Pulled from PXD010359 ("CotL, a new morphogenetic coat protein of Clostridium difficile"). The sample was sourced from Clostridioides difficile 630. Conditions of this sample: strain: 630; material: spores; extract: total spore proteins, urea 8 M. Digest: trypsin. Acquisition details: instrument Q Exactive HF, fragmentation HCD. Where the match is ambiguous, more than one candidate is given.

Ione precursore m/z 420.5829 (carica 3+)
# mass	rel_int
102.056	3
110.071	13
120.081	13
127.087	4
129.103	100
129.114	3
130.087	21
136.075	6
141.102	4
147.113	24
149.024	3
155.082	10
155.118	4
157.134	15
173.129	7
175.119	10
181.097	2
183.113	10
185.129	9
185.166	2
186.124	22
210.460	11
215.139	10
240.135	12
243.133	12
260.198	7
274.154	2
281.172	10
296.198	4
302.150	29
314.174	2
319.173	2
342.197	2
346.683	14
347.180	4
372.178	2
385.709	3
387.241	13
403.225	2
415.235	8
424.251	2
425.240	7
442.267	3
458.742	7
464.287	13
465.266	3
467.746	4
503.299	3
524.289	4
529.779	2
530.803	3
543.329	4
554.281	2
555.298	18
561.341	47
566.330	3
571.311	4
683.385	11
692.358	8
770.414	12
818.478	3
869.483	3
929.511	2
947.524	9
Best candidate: KALEEKPGFIK
Chance of being right: 99%
Alternative assignments: -
Mods: none
Chemical formula: C59H98N14O16
Monoisotopic mass: 1258.7285 Da
Matched intensity: 55%
Backbone bonds with an ion: 9 of 10
Protein's organism: Clostridioides difficile
Precursor neutral mass: 1258.727 Da
Explained peaks:
mz,ion
102.056,immonium E
120.081,immonium F
129.103,y1-18
130.087,y1-17
147.113,y1
183.113,b2-17
260.198,y2
281.172,y5(2+)
296.198,b3-17
302.150,internal PGF
314.174,internal ALE
372.178,internal LEE
415.235,internal PGFI
424.251,b4-18
425.240,b4-17
442.267,b4
464.287,y4
465.266,y8-18(2+)
530.803,y9(2+)
554.281,b5-17
561.341,y5
566.330,y10(2+)
571.311,b5
818.478,y7
929.511,y8-18
947.524,y8